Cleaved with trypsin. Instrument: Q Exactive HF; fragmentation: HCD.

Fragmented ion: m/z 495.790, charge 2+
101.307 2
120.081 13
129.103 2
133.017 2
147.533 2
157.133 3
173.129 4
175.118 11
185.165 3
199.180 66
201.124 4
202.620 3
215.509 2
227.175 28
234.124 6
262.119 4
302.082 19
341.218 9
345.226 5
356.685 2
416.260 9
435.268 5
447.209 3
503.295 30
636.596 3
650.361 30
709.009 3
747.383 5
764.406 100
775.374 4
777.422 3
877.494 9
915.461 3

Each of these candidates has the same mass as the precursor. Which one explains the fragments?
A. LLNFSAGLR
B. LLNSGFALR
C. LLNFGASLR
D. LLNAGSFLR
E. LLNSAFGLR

LLNFSAGLR, choice A. The counts of b and y ions that match are 9 for A, 6 for B, 7 for C, 7 for D and 7 for E.

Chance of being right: 0.99
Annotated peaks:
m/z 120.081: imm. F
m/z 175.118: y_1
m/z 199.180: a_2
m/z 227.175: b_2
m/z 234.124: internal NF-CO
m/z 262.119: internal NF
m/z 341.218: b_3
m/z 345.226: y_3
m/z 416.260: y_4
m/z 503.295: y_5
m/z 650.361: y_6
m/z 747.383: y_7-NH3
m/z 764.406: y_7
m/z 877.494: y_8